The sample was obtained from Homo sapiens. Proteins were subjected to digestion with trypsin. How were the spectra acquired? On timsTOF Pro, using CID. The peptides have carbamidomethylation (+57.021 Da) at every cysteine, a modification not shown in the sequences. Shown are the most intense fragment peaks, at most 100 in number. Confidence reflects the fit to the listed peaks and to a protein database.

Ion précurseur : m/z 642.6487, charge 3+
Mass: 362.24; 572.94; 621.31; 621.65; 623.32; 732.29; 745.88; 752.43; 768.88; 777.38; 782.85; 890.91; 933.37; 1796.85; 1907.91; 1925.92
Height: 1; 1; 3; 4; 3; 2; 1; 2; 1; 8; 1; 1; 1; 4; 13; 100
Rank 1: (+42.01)-SDKPDM(+15.99)AEIEKFDKSK
ID confidence: fairly high
Molecular formula: C82H132N20O31S | Precursor error: +8.0 ppm | Bond coverage: 5 of 15 | Order taken from the database: D2-K3, P4-M6, A7-E10, K11-D13, K14-K16
Interpreted peaks:
362.24,y3
621.31,p-CH4SO 3+
621.65,p-CH4SO 3+ isotope
732.29,b6
752.43,y6
768.88,y13-NH3 2+
777.38,y13 2+
782.85,b13 2+
1796.85,y15
1925.92,p